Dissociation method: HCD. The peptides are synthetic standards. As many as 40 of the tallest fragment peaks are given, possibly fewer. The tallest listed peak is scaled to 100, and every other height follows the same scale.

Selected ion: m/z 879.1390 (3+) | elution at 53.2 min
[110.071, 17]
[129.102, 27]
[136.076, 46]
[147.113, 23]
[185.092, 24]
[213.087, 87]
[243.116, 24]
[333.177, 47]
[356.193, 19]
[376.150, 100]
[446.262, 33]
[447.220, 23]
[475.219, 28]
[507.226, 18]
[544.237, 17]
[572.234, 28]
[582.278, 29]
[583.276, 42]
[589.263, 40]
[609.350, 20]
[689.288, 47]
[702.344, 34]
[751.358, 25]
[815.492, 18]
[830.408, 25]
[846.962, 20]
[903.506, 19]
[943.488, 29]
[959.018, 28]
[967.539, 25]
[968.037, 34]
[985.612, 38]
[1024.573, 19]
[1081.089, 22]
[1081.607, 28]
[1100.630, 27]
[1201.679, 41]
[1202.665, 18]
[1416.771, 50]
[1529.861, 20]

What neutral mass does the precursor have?
M = (m/z − 1.00728) × 3 = 2634.395 Da.

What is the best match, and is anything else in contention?
PDYVNIQLYLSQTDGIQKIIGEK
Probability: 99%
Also possible: none

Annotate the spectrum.
147.113	y1
333.177	y3
446.262	y4
815.492	y7
985.612	y9
1100.630	y10
1201.679	y11
1416.771	y13
1529.861	y14
846.962	y15++
903.506	y16++
967.539	y17++
1081.089	y19++
213.087	b2
376.150	b3
475.219	b4
589.263	b5
702.344	b6
830.408	b7
943.488	b8
129.102	y1-H2O
959.018	y17-NH3++
572.234	b5-NH3
185.092	a2
356.193	int(NIQ)
136.076	immonium Y
968.037	y17++ isotope